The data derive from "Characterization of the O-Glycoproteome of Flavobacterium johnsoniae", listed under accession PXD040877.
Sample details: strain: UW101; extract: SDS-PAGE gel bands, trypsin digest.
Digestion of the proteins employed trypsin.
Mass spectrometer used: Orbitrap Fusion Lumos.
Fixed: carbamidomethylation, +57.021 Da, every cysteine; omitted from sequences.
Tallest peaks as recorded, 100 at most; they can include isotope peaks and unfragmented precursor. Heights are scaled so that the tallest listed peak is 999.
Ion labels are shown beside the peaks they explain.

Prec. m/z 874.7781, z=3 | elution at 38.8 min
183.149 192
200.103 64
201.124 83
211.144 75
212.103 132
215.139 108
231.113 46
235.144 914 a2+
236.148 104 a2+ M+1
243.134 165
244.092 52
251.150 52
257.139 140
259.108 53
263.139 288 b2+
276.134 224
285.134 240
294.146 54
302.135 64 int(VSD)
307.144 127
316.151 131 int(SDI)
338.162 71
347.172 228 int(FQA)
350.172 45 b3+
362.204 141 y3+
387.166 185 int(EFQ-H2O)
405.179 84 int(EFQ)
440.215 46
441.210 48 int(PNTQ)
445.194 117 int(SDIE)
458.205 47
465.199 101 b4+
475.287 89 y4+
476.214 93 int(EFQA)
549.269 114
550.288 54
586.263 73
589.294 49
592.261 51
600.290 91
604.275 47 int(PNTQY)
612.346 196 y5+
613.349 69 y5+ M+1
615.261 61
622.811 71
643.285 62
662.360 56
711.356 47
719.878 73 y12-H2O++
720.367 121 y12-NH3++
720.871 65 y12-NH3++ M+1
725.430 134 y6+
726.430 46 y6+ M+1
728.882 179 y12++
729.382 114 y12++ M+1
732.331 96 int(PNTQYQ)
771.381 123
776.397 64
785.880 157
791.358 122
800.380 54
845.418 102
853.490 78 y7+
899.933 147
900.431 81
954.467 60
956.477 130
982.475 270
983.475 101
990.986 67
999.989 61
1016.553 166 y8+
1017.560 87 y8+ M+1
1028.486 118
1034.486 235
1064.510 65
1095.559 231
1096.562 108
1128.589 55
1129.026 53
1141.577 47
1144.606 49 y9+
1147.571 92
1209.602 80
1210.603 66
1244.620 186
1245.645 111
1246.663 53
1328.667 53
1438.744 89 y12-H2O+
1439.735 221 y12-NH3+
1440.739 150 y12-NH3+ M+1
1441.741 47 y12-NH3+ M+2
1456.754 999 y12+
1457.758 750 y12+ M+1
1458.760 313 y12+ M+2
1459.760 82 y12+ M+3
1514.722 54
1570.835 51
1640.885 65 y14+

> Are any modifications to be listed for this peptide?
No modifications to list.

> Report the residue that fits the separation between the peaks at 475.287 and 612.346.
A gap of 137.059 fits histidine (H), residue mass 137.059.

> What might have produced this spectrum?
YVSDIEFQAIPNTQYQLHINTK (prob. 99%)

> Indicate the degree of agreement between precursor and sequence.
The error is 0.0 ppm relative to the theoretical m/z of 874.7781.